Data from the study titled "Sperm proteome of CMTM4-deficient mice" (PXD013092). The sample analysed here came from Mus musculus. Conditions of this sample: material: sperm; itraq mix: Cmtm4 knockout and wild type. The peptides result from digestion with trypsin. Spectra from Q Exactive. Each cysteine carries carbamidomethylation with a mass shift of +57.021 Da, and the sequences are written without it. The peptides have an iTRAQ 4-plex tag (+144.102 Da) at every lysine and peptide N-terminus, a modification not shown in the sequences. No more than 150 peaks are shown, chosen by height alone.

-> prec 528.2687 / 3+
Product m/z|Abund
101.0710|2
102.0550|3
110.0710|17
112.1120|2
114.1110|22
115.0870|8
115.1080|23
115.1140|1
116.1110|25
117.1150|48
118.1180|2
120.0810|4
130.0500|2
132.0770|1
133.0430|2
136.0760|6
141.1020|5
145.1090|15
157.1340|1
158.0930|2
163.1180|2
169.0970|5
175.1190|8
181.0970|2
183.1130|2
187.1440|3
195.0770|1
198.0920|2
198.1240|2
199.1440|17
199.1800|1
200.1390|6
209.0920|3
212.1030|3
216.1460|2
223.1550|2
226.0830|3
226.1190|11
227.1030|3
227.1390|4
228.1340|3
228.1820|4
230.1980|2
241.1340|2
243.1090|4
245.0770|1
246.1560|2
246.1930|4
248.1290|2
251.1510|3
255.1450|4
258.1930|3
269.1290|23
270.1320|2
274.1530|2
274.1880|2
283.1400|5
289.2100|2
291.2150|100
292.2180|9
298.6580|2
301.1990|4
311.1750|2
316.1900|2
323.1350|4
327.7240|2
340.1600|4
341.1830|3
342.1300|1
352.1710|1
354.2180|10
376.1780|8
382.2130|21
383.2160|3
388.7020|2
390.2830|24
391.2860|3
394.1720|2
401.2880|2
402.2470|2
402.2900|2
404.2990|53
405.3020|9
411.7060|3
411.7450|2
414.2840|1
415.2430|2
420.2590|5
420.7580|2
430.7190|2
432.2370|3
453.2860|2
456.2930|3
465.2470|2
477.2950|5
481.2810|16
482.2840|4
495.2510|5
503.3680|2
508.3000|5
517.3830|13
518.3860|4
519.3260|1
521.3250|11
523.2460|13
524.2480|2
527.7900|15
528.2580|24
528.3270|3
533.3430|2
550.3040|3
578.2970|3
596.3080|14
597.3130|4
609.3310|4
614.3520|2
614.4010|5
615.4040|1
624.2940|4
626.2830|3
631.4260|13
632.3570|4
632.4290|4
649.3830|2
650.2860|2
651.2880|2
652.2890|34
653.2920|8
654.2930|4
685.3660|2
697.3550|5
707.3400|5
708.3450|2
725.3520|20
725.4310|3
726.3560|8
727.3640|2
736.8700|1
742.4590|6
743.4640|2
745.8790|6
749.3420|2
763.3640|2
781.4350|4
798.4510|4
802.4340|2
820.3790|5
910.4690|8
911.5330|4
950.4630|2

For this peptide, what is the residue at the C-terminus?
K, that is, lysine.

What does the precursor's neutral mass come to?
1581.784 Da, i.e. (m/z − 1.00728) × 3.

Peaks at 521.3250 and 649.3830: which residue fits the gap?
Taking the difference yields 128.0580, in agreement with glutamine (Q), residue mass 128.0586.

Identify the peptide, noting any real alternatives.
- ACFEPANQMVK	almost certain

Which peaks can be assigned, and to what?
  291.2150 y1 +K
  390.2830 y2 +V
  521.3250 y3 +M
  649.3830 y4 +Q
  382.2130 y5^2 +N
  216.1460 b1 +A
  376.1780 b2 +C
  523.2460 b3 +F
  652.2890 b4 +E
  749.3420 b5 +P
  820.3790 b6 +A
  274.1880 y1-NH3
  632.3570 y4-NH3
  495.2510 a3
  624.2940 a4
  283.1400 internal-PAN
  101.0710 immonium Q
  102.0550 immonium E
  120.0810 immonium F
  133.0430 immonium C(cam)
  145.1090 intact tag
  114.1110 reporter
  115.1080 reporter
  115.1140 reporter
  116.1110 reporter
  117.1150 reporter
  118.1180 reporter 13C
  292.2180 y1 13C
  391.2860 y2 13C
  524.2480 b3 13C
  653.2920 b4 13C
  654.2930 b4 13C2

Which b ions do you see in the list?
b1, b2, b3, b4, b5 and b6.

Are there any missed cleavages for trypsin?
Zero.